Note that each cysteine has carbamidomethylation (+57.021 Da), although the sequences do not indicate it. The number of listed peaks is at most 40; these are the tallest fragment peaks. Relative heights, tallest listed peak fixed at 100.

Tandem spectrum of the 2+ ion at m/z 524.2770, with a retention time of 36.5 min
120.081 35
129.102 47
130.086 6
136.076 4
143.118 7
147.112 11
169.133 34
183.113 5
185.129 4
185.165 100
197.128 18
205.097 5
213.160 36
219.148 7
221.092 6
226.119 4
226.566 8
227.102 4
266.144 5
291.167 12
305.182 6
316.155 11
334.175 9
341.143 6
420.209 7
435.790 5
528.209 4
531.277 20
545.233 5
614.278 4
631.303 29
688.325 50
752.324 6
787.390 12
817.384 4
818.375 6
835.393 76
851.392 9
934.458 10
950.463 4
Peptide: IVFGPNESGK - very strong
Chemical formula: C47H74N12O15
Calculated monoisotopic mass: 1046.5397 Da
Mass error: -0.2 ppm
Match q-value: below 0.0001
Order not fixed by the main ion series: P5-N6, S8-G9
Labelled peaks: 147.112 is y1; 291.167 is y3; 420.209 is y4; 631.303 is y6; 316.155 is y6²⁺; 688.325 is y7; 835.393 is y8; 934.458 is y9; 213.160 is b2; 129.102 is y1-H2O; 130.086 is y1-NH3; 614.278 is y6-NH3; 817.384 is y8-H2O; 185.165 is a2; 205.097 is int(FG); 341.143 is int(PNE); 120.081 is immonium F

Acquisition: Sampled organism(s): Fervidobacterium pennivorans DSM 9078. Recorded for this sample: strain: DSM 9078; genome: CP003260. Digestion: trypsin. Analysis was carried out on Orbitrap Exploris 480.